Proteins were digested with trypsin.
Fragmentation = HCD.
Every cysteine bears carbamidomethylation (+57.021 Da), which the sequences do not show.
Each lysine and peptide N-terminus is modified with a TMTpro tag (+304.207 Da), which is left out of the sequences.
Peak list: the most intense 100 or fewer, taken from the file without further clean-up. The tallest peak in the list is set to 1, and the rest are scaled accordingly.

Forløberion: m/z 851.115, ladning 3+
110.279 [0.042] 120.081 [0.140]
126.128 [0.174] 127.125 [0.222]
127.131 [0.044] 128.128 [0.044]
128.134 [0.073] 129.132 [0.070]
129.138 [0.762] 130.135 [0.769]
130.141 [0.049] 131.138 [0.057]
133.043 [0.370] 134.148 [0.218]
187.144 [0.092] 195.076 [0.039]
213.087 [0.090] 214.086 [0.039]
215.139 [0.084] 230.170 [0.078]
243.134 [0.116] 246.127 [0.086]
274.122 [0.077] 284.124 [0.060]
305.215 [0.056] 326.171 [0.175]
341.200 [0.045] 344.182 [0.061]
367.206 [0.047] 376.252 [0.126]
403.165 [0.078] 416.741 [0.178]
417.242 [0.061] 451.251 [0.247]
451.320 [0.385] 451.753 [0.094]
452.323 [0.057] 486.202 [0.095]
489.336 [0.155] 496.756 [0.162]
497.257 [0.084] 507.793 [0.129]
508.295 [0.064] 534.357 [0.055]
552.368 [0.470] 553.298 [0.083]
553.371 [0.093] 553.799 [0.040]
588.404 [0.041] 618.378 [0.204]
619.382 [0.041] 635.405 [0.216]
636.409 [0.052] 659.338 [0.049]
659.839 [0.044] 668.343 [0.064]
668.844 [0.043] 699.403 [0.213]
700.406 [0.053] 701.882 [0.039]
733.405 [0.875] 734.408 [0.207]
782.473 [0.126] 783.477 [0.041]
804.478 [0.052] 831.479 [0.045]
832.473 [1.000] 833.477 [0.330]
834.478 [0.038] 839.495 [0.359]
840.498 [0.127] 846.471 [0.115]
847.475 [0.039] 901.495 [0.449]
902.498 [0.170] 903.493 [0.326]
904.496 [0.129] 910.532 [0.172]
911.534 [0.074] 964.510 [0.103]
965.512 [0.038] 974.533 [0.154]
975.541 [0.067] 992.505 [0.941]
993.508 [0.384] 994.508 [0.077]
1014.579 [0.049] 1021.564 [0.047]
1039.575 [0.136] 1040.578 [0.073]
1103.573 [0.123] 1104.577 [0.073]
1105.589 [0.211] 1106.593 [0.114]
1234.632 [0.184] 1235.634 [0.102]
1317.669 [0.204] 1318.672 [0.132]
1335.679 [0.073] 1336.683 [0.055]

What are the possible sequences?
1. ALEDVCIETIEAGFM(ox)TK - 0.99

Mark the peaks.
y1 = 451.320, y2 = 552.368, y3 = 699.403, y4 = 846.471, y5 = 903.493, y6 = 974.533, y7 = 1103.573, b1 = 376.252, b2 = 489.336, b3 = 618.378, b4 = 733.405, b5 = 832.473, b6 = 992.505, b7 = 1105.589, b8 = 1234.632, b9 = 1335.679, y2-H2O = 534.357, y3-CH4SO = 635.405, y3-H2O²⁺ = 341.200, y4-CH4SO = 782.473, y5-CH4SO = 839.495, y6-CH4SO = 910.532, y7-CH4SO = 1039.575, b9-H2O = 1317.669, a5 = 804.478, a6 = 964.510, internal TI-CO = 187.144, internal TI = 215.139, internal LE = 243.134, internal CI-CO = 246.127, internal CI = 274.122, internal IET-H2O = 326.171, internal IET = 344.182, internal CIE = 403.165, imm F = 120.081, imm C(cam) = 133.043, tag ion = 305.215, tag reporter = 126.128, tag reporter = 127.125, tag reporter = 127.131, tag reporter = 128.128, tag reporter = 128.134, tag reporter = 129.132, tag reporter = 129.138, tag reporter = 130.135, tag reporter = 130.141, tag reporter = 131.138, tag reporter = 134.148, y1 13C = 452.323, y2 13C = 553.371, b3 13C = 619.382, y3-CH4SO 13C = 636.409, y3 13C = 700.406, b4 13C = 734.408, y4-CH4SO 13C = 783.477, b5 13C = 833.477, b5 13C2 = 834.478, y5-CH4SO 13C = 840.498, y4 13C = 847.475, y5 13C = 904.496, y6-CH4SO 13C = 911.534, a6 13C = 965.512, y6 13C = 975.541, b6 13C = 993.508, b6 13C2 = 994.508, y7-CH4SO 13C = 1040.578, y7 13C = 1104.577, b7 13C = 1106.593, b8 13C = 1235.634, b9-H2O 13C = 1318.672, b9 13C = 1336.683